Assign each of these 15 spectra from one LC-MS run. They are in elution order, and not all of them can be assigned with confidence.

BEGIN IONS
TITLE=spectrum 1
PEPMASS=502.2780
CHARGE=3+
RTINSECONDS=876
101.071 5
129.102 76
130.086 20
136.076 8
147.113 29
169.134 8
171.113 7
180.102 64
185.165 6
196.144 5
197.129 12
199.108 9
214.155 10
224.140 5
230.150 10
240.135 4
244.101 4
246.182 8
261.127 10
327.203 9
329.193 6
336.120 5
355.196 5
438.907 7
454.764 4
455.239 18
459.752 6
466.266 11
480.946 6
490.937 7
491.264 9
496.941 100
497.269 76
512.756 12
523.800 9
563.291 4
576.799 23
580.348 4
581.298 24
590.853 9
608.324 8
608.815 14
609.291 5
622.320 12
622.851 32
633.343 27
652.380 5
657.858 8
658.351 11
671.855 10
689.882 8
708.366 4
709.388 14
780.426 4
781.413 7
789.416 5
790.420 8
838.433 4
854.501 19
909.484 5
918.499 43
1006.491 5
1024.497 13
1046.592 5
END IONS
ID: LM(ox)PTKPLVM(ox)ESVK
P(correct): 99%
Matched intensity: 32%; Cleavages seen: 7 of 12; Measured neutral mass: 1503.812 Da
What each peak is:
y1 147.113
y2 246.182
y5 609.291
y6 708.366
y8 918.499
y8^2+ 459.752
y9 1046.592
y9^2+ 523.800
y11^2+ 622.851
b2 261.127
y1-18 129.102
y1-17 130.086
y8-64 854.501
y11-64^2+ 590.853
b2-64 197.129
precursor-64^3+ 480.946
Likely co-fragmented peptide: QLLKDAEKDGYVK, 3+, precursor 502.95. Ions: y4 466.266, y5 581.298, y6 709.388, y7 838.433, y9 1024.497

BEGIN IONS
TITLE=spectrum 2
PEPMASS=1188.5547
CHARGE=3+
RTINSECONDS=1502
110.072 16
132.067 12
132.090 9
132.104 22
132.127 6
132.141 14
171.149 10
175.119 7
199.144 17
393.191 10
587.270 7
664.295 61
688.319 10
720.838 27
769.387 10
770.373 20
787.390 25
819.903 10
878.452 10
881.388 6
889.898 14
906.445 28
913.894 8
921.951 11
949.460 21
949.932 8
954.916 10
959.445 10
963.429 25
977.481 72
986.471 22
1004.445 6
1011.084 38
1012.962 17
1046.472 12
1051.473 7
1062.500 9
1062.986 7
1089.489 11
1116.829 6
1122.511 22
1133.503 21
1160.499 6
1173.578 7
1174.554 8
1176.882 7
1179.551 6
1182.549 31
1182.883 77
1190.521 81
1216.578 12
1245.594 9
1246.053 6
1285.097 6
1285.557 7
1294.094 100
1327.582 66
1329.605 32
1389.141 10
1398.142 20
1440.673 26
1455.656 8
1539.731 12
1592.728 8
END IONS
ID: VVVNGNADHAPGNTMDEGFVVIHGSSGDVTGHSMR
P(correct): 99%
Matched intensity: 83%; Cleavages seen: 23 of 34; Measured neutral mass: 3562.642 Da
What each peak is:
y1 175.119
y3 393.191
y5 587.270
y6 688.319
y7 787.390
y9 959.445
y10 1046.472
y11 1133.503
y12 1190.521
y13 1327.582
y13^2+ 664.295
y14 1440.673
y14^2+ 720.838
y15 1539.731
y15^2+ 770.373
y16^2+ 819.903
y18^2+ 921.951
y19^2+ 986.471
y25^2+ 1294.094
y26^2+ 1329.605
y27^2+ 1398.142
y28^2+ 1455.656
y32^3+ 1089.489
y33^3+ 1122.511
b2 199.144
b8 769.387
b9 906.445
b10 977.481
b13 1245.594
b16 1592.728
b18^2+ 889.898
b19^2+ 963.429
b20^2+ 1012.962
b21^2+ 1062.500
b28^2+ 1389.141
y25-18^2+ 1285.097
b18-17^2+ 881.388
b19-17^2+ 954.916
b20-17^2+ 1004.445
a2 171.149
a9 878.452
precursor-18^3+ 1182.549
precursor-17^3+ 1182.883
imm. H 110.072

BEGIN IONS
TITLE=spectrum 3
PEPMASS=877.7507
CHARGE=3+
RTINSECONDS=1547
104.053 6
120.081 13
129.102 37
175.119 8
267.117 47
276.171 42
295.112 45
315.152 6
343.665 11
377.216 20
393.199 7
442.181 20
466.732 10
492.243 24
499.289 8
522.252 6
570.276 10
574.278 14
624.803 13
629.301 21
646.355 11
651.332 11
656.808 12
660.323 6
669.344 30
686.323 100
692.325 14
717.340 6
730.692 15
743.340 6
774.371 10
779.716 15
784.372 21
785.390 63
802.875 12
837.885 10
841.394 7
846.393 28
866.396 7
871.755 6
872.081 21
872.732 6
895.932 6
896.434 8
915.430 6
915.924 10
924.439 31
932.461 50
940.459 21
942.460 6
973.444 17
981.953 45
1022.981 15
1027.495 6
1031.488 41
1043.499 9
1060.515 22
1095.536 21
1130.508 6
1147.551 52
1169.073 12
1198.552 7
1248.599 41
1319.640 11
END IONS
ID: MYFKVDGVSGNNATSQFVGHDTTR
P(correct): 99%
Matched intensity: 92%; Cleavages seen: 22 of 23; Measured neutral mass: 2630.230 Da
What each peak is:
y1 175.119
y2 276.171
y3 377.216
y4 492.243
y5 629.301
y5^2+ 315.152
y6 686.323
y6^2+ 343.665
y7 785.390
y7^2+ 393.199
y8 932.461
y8^2+ 466.732
y9 1060.515
y10 1147.551
y10^2+ 574.278
y11 1248.599
y11^2+ 624.803
y12 1319.640
y12^2+ 660.323
y13^2+ 717.340
y14^2+ 774.371
y15^2+ 802.875
y16^2+ 846.393
y17^2+ 895.932
y18^2+ 924.439
y19^2+ 981.953
y20^2+ 1031.488
y21^2+ 1095.536
y21^3+ 730.692
y22^2+ 1169.073
y22^3+ 779.716
b2 295.112
b3 442.181
b4 570.276
b5 669.344
b6 784.372
b7 841.394
b8 940.459
b9 1027.495
b11 1198.552
b12^2+ 656.808
b13^2+ 692.325
y8-17 915.430
y9-17 1043.499
y9-17^2+ 522.252
y16-17^2+ 837.885
y18-17^2+ 915.924
y20-17^2+ 1022.981
b5-18 651.332
a2 267.117
precursor-18^3+ 871.755
precursor-17^3+ 872.081
imm. M 104.053
imm. F 120.081
y17^2+ M+1 896.434

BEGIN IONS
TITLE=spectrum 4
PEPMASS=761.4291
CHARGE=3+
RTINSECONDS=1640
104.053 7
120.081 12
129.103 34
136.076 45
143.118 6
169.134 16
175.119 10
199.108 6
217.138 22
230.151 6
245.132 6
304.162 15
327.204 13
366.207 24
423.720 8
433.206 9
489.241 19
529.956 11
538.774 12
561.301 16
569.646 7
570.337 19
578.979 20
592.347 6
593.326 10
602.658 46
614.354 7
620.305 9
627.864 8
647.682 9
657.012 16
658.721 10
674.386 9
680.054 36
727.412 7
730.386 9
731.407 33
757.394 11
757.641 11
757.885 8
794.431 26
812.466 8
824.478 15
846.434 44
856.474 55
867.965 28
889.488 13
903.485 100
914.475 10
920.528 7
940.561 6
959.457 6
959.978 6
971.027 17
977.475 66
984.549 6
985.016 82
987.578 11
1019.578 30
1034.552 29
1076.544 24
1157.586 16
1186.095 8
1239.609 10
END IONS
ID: LMPTKPLVM(ox)ESVKEIPQLGR
P(correct): 90%
Matched intensity: 19%; Cleavages seen: 7 of 19; Measured neutral mass: 2281.265 Da
What each peak is:
y1 175.119
y5 570.337
y7 812.466
y8 940.561
y15^2+ 856.474
y16^2+ 920.528
y18^2+ 1019.578
y18^3+ 680.054
b2 245.132
y15-64^2+ 824.478
y18-64^2+ 987.578
a2 217.138
imm. M 104.053

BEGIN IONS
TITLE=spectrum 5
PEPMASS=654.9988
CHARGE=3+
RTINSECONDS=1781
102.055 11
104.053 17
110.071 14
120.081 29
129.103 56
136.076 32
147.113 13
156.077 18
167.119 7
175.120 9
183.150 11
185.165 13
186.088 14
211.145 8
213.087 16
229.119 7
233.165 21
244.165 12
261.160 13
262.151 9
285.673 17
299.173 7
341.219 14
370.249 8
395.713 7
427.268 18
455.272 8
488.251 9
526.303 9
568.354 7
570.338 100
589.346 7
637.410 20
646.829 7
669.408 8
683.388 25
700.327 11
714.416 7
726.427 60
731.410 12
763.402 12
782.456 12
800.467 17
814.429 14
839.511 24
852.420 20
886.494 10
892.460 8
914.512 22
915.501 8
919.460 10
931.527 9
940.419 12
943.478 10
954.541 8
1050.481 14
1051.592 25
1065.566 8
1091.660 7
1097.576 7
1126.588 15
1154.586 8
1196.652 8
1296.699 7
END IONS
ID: RGQILDMEQEGDMSIIK
P(correct): 90%
Matched intensity: 18%; Cleavages seen: 8 of 16; Measured neutral mass: 1961.975 Da
What each peak is:
y1 147.113
y7 763.402
y8 892.460
b4 455.272
b5 568.354
b6 683.388
b7 814.429
b8 943.478
y1-18 129.103
imm. E 102.055
imm. M 104.053

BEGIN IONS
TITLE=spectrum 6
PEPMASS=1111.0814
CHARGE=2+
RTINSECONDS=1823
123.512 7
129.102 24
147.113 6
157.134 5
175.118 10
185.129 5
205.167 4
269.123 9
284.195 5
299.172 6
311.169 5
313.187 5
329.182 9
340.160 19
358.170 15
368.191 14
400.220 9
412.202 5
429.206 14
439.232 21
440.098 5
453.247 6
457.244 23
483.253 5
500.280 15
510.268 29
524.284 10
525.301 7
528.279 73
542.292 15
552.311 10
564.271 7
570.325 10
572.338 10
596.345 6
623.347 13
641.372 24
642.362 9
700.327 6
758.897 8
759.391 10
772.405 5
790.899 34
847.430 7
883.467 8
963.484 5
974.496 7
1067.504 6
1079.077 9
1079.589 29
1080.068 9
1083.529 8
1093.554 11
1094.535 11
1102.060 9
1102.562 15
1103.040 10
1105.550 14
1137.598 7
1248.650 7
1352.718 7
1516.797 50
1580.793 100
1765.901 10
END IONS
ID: GAASAVAIPMSQGQFKIEM(ox)IR
P(correct): 90%
Matched intensity: 63%; Cleavages seen: 8 of 20; Measured neutral mass: 2220.148 Da
What each peak is:
y1 175.118
y4 564.271
y9 1137.598
y11 1352.718
y13 1580.793
y13^2+ 790.899
y14^2+ 847.430
b5 358.170
b6 457.244
b7 528.279
b8 641.372
y10-17 1248.650
y13-64 1516.797
y13-64^2+ 758.897
b4-18 269.123
b5-18 340.160
b6-18 439.232
b7-18 510.268
b8-18 623.347
b12-17 1067.504
a7 500.280
precursor-64^2+ 1079.077
precursor-18^2+ 1102.060
precursor-17^2+ 1102.562
int(AI-28) 157.134
int(AI) 185.129
int(VAI) 284.195
int(ASAV) 329.182
y13-64^2+ M+1 759.391

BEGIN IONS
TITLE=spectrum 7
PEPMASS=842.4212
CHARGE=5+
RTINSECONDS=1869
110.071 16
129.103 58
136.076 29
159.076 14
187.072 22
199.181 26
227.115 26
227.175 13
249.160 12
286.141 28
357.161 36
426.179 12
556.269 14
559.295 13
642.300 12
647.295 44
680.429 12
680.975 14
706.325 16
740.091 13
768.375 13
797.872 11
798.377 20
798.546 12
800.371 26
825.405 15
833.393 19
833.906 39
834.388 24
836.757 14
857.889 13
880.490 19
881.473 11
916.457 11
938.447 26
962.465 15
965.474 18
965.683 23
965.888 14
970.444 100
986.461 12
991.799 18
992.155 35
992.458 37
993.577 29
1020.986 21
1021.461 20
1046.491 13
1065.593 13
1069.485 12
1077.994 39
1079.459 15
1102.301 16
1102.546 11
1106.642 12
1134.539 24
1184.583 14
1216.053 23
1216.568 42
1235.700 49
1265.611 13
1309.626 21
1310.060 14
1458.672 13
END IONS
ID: DAVAQAKPVLLEPMQSVYINTPQDYM(ox)GDGMKEINNRR
P(correct): 75%
Other contenders: DAVAQAKPVLLEPMQSVYINTPQDYMGDGM(ox)KEINNRR [15%]
Measured neutral mass: 4207.070 Da
What each peak is, assuming the first:
y4 559.295
y13^2+ 800.371
y14^2+ 857.889
y16^2+ 970.444
y16^3+ 647.295
y17^3+ 680.975
y18^2+ 1077.994
y19^2+ 1134.539
y20^2+ 1216.053
y21^2+ 1265.611
y25^3+ 991.799
b2 187.072
b3 286.141
b6 556.269
b9 880.490
b10 993.577
b11 1106.642
b12 1235.700
y13-64^2+ 768.375
y16-64^2+ 938.447
y18-17^2+ 1069.485
a2 159.076
int(PMQ) 357.161
int(PMQSVY) 706.325
imm. Y 136.076

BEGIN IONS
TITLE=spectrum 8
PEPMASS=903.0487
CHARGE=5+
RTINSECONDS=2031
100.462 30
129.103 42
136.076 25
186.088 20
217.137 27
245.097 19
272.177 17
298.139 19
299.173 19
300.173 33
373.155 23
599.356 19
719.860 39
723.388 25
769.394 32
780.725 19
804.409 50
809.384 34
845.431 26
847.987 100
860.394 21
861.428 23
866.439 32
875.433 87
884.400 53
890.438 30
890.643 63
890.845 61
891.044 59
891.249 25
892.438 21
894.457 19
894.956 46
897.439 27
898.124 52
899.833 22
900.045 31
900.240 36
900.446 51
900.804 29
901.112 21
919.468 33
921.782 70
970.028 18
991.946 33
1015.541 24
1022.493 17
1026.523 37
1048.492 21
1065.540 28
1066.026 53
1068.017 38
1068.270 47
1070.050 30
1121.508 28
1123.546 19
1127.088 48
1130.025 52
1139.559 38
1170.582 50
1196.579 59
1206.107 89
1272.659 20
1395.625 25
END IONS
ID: FGVRDAVAQAKPVLLEPM(ox)QSVYINTPQDYMGDGMKEINNR
P(correct): 60%
Measured neutral mass: 4510.207 Da
What each peak is:
y15^2+ 884.400
y17^2+ 991.946
y18^2+ 1048.492
y19^2+ 1130.025
y29^3+ 1123.546
b10 1015.541
b16^2+ 847.987
b18^2+ 970.028
y19-17^2+ 1121.508
imm. Y 136.076

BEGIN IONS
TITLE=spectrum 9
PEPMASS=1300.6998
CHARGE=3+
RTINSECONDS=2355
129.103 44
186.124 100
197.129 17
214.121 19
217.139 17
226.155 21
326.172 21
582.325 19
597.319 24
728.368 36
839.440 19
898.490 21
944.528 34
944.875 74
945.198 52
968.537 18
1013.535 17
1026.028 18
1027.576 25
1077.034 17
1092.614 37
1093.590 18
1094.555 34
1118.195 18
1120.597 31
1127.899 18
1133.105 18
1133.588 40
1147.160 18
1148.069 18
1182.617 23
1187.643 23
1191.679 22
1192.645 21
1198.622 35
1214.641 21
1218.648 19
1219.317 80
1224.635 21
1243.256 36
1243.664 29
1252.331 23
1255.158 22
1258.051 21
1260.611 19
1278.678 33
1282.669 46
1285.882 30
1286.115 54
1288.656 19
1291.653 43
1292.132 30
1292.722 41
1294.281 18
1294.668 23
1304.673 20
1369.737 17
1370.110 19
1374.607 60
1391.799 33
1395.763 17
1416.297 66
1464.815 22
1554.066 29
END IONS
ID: MIPKEEIMGIFEKYNKDEVTIVTVGSHTSLHILK
P(correct): 60%
Measured neutral mass: 3899.078 Da
What each peak is:
y10 1092.614
y11 1191.679
y12 1292.722
y13 1391.799
y26^2+ 1464.815
y32^3+ 1219.317
b6 728.368
b19^2+ 1148.069
b21^2+ 1255.158
b22^2+ 1304.673
y1-18 129.103
a2 217.139
precursor-18^3+ 1294.668

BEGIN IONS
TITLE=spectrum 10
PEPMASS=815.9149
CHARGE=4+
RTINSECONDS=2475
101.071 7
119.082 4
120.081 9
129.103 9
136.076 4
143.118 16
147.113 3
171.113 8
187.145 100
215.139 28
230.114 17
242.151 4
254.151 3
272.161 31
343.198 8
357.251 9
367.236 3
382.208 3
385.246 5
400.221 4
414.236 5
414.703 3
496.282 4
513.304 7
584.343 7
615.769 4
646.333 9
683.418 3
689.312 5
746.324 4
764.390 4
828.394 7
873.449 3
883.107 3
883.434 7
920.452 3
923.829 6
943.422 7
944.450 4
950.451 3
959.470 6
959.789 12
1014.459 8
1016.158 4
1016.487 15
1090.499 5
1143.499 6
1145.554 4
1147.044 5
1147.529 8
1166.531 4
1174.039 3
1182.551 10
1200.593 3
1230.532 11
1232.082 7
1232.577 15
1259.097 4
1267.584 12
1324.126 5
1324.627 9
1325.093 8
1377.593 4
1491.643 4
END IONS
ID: TLGITQLAVAINKMDTVNFSEADYNEM(ox)KK
P(correct): 98%
Matched intensity: 80%; Cleavages seen: 17 of 28; Measured neutral mass: 3259.630 Da
What each peak is:
y1 147.113
y6 828.394
y6^2+ 414.703
y7 943.422
y8 1014.459
y9 1143.499
y10 1230.532
y10^2+ 615.769
y11 1377.593
y11^2+ 689.312
y12 1491.643
y12^2+ 746.324
y18^2+ 1090.499
y19^2+ 1147.044
y20^2+ 1182.551
y21^2+ 1232.082
y22^2+ 1267.584
y23^2+ 1324.126
y23^3+ 883.107
y25^3+ 959.470
y27^3+ 1016.158
b2 215.139
b3 272.161
b4 385.246
y1-18 129.103
y10-64 1166.531
y20-17^2+ 1174.039
y22-17^2+ 1259.097
b3-18 254.151
b4-18 367.236
a2 187.145
a4 357.251
int(LG-28) 143.118
int(LG) 171.113
int(TQ) 230.114
int(QL) 242.151
int(ITQ) 343.198
int(GITQ) 400.221
int(TQLA) 414.236
imm. Q 101.071
imm. F 120.081
imm. Y 136.076
y23^3+ M+1 883.434
y21^2+ M+1 1232.577
y23^2+ M+1 1324.627

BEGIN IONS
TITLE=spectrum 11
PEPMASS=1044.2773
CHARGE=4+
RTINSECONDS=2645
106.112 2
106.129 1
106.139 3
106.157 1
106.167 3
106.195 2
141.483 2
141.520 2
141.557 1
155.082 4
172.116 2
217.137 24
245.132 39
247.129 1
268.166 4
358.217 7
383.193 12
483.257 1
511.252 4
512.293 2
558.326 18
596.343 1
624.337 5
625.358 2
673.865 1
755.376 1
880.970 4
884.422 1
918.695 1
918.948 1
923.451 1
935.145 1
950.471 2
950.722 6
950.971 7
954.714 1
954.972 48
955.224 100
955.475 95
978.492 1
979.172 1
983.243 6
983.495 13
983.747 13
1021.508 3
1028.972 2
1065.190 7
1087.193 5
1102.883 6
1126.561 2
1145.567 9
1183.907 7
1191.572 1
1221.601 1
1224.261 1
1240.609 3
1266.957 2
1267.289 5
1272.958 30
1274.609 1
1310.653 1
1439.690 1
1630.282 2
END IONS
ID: MLIPGLDGAIMEMNVGEERELDLTAENAFGKRDPSQVK
P(correct): 90%
Matched intensity: 86%; Cleavages seen: 14 of 37; Measured neutral mass: 4173.080 Da
What each peak is:
y5 558.326
y12^2+ 673.865
y16^2+ 880.970
y26^3+ 978.492
y27^3+ 1021.508
y28^3+ 1065.190
y29^3+ 1102.883
y30^3+ 1126.561
y31^3+ 1145.567
y32^3+ 1183.907
y33^3+ 1221.601
y34^3+ 1240.609
y35^3+ 1272.958
y35^4+ 954.972
y36^3+ 1310.653
y36^4+ 983.243
b2 245.132
b3 358.217
b5 512.293
a2 217.137
int(IPG) 268.166
int(PGLD) 383.193
int(PGLDGA) 511.252
y35^4+ M+1 955.224
y35^4+ M+2 955.475
y36^4+ M+1 983.495
y36^4+ M+2 983.747

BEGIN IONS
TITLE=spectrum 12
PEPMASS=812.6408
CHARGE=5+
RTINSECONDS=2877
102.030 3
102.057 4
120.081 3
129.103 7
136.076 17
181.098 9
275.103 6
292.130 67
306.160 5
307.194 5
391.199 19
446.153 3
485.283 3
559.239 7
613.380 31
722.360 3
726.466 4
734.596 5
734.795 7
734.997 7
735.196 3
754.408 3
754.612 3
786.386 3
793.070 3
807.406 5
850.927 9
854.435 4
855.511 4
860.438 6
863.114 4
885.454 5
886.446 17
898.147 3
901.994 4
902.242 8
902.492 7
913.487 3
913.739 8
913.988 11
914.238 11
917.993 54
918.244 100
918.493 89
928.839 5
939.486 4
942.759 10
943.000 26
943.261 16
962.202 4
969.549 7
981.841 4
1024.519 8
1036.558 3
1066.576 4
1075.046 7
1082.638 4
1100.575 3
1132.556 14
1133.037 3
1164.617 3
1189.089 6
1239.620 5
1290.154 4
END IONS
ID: YQVPGGM(ox)LSNLVSQLKEQGALDKFEEVLNEIPNVRK
P(correct): 90%
Matched intensity: 31%; Cleavages seen: 10 of 35; Measured neutral mass: 4058.168 Da
What each peak is:
y5 613.380
y5^2+ 307.194
y6 726.466
y7 855.511
y8 969.549
y8^2+ 485.283
y9 1082.638
y20^2+ 1164.617
y24^3+ 928.839
y28^3+ 1066.576
y33^5+ 734.596
y34^5+ 754.408
b2 292.130
b3 391.199
y1-18 129.103
b2-17 275.103
b9-64 885.454
imm. F 120.081
imm. Y 136.076
y33^5+ M+1 734.795
y33^5+ M+2 734.997
y33^5+ M+3 735.196
y34^5+ M+1 754.612

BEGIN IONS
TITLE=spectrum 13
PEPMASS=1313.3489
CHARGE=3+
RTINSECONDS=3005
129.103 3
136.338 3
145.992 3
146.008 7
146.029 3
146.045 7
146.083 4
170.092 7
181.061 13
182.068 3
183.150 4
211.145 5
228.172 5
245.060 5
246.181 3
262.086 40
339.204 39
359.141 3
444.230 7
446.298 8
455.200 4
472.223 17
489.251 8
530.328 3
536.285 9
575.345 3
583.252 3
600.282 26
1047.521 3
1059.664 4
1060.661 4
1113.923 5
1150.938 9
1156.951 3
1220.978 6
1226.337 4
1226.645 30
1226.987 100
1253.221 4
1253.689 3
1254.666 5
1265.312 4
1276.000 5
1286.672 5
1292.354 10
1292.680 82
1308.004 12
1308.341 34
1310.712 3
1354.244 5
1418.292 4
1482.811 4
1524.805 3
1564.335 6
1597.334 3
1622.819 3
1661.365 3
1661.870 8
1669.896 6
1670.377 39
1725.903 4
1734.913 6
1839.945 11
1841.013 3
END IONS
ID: NM(ox)PLQPDYEKSDVISILNELVGEYDRSKIESLVK
P(correct): 60%
Measured neutral mass: 3937.025 Da
What each peak is:
y2 246.181
y4 446.298
y5 575.345
y9 1059.664
y9^2+ 530.328
y29^2+ 1669.896
b2 262.086
b3 359.141
b4 472.223
b5 600.282
y1-18 129.103
y2-18 228.172
y29-17^2+ 1661.365
b2-17 245.060
b4-17 455.200
b5-64 536.285
b5-17 583.252
a4 444.230
y9 M+1 1060.661
y29-17^2+ M+1 1661.870

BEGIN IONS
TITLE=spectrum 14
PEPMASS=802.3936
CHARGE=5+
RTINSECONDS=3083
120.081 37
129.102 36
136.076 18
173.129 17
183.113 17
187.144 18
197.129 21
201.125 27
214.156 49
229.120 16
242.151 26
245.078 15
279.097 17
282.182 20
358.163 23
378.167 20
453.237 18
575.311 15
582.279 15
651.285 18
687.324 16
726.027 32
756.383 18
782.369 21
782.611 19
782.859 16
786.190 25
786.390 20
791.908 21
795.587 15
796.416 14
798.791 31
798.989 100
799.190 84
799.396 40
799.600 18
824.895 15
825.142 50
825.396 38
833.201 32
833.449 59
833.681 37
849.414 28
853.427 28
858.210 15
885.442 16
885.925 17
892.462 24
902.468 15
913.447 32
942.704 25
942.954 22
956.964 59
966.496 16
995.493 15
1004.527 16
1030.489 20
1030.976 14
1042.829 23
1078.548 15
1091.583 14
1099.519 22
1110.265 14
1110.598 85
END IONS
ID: QILDELGIGGERLEMFFM(ox)SGADAGKFTEAVKEMTDR
P(correct): 65%
Other contenders: QILDELGIGGERLEM(ox)FFMSGADAGKFTEAVKEMTDR [25%]
Measured neutral mass: 4006.932 Da
What each peak is, assuming the first:
y5 651.285
y9 1078.548
y13^2+ 756.383
y14^2+ 791.908
y15^2+ 849.414
y17^2+ 913.447
y18^2+ 956.964
y19^2+ 1030.489
y19^3+ 687.324
y28^3+ 1042.829
y30^3+ 1099.519
b2 242.151
b4-17 453.237
b5-17 582.279
b16-18^2+ 892.462
b17-17^2+ 966.496
a2 214.156
precursor-18^5+ 798.791
precursor-17^5+ 798.989
int(LDE) 358.163
int(FTE) 378.167
imm. F 120.081
precursor-17^5+ M+1 799.190
precursor-17^5+ M+2 799.396
precursor-17^5+ M+3 799.600

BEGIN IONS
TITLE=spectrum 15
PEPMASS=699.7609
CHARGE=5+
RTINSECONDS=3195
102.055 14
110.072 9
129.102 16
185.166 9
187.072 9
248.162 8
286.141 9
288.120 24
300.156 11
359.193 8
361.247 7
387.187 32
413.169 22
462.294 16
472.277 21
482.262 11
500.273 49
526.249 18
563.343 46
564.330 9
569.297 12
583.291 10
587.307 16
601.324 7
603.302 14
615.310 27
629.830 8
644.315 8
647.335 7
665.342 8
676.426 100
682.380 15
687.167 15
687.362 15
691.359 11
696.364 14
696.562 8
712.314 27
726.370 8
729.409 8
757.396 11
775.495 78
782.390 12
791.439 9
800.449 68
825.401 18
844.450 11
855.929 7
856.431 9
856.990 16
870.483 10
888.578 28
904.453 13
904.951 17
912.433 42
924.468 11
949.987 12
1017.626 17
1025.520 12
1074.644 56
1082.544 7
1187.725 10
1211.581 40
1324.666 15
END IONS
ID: VRMEQIIKEMAKETPFAEFVHAMLM(ox)GGLGSK
P(correct): 70%
Other contenders: VRMEQIIKEMAKETPFAEFVHAM(ox)LMGGLGSK [20%]
Measured neutral mass: 3493.768 Da
What each peak is, assuming the first:
y15^2+ 782.390
y16^2+ 855.929
y17^2+ 904.453
y17^3+ 603.302
b5 644.315
b6 757.396
b7 870.483
b10^2+ 629.830
b11^2+ 665.342
b12^2+ 729.409
b14^2+ 844.450
y1-18 129.102
y6-18 500.273
precursor-17^5+ 696.364
imm. E 102.055
imm. H 110.072
precursor-17^5+ M+1 696.562
y16^2+ M+1 856.431
y17^2+ M+1 904.951
Likely co-fragmented peptide: TGEVLPEGEIGELVITTLTK, 3+, precursor 700.39. Ions: y2 248.162, b3 288.120, y3 361.247, b4 387.187, y4 462.294, y5 563.343, y6 676.426, b7 726.370, y7 775.495, y8 888.578, b9 912.433, y9 1017.626, b10 1025.520, y10 1074.644, b11 1082.544, y11 1187.725, b12 1211.581, b13 1324.666

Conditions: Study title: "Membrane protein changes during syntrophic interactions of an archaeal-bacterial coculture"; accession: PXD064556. Organisms in this study: Nitratidesulfovibrio vulgaris str. Hildenborough and Methanococcus maripaludis S2. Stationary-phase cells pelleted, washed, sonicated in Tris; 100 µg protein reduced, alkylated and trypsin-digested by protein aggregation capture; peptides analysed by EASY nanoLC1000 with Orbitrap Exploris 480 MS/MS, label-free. Protein digestion was performed with trypsin. Measured on Orbitrap Exploris 480 (HCD).